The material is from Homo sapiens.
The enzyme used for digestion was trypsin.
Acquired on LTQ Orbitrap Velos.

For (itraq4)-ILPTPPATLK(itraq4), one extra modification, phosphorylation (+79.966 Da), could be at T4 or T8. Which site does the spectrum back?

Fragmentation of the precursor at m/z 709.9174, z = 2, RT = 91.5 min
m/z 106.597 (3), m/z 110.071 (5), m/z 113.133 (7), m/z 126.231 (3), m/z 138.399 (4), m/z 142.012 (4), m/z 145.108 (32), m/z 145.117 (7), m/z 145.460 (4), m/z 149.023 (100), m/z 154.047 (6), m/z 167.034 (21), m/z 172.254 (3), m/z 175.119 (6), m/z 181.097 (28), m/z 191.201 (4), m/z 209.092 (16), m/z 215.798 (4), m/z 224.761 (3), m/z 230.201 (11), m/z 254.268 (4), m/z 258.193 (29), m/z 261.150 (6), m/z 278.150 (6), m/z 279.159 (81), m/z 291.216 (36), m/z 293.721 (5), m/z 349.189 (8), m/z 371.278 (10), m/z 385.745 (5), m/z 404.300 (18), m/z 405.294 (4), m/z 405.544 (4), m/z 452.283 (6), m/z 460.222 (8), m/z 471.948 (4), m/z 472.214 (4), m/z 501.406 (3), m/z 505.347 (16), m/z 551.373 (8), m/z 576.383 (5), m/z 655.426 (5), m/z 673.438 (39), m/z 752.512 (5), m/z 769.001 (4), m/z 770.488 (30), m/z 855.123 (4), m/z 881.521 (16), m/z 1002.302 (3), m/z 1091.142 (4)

site: T4 | peptide: (itraq4)-ILPT(ph)PPATLK(itraq4). The observation of y3 at 505.347, y5 at 673.438 and y6 at 770.488 is consistent with T4 and inconsistent with T8.

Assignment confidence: secure, 99%
Ions assigned:
- tag ion, 145.108
- a1, 230.201
- b1, 258.193
- y1, 291.216
- b2, 371.278
- y6++, 385.745
- y2, 404.300
- y3, 505.347
- b4-H3PO4, 551.373
- y4, 576.383
- y5-H2O, 655.426
- y5, 673.438
- y6, 770.488